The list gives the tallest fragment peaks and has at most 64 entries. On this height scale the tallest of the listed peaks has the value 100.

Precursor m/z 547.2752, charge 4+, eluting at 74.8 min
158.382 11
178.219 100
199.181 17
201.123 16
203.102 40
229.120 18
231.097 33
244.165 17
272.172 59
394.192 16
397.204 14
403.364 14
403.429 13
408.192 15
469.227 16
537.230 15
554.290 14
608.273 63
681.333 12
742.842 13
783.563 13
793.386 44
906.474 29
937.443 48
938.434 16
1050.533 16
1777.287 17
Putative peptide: TELDAHLENLLSK(gg)AEC(cam)TK
ID confidence: probable, 90%
Modified residues: a diglycine remnant of ubiquitin on K13 and carbamidomethylation on C16
Formula: C91H152N26O34S
Monoisotopic mass: 2185.0685 Da
Precursor mass error: +1.5 ppm
Backbone bonds with an ion: 6 of 17
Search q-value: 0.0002
Protein match: Endophilin-B1 (SH3GLB1, Q9Y371)
Residues: 36-53
Observed mass: 2185.072 Da
Order taken from the database: T1-E2, L3-L10, S12-K13, C16-K18
Annotated peaks: 408.19 [y3]; 537.23 [y4]; 608.27 [y5]; 937.44 [y7]; 469.23 [y7^2]; 1050.53 [y8]; 231.10 [b2]; 203.10 [a2]

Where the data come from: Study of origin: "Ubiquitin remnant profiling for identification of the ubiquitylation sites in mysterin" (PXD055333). This sample is of Homo sapiens origin. Experimental condition: strain: HEK293T; material: cells; genotype: mysterin RING finger mutant (H4014N) overexpression; extract: K-ε-GG ubiquitin remnant peptide enrichment. Cleaved with trypsin. Tandem mass spectra were obtained on Orbitrap Fusion Lumos by means of HCD fragmentation.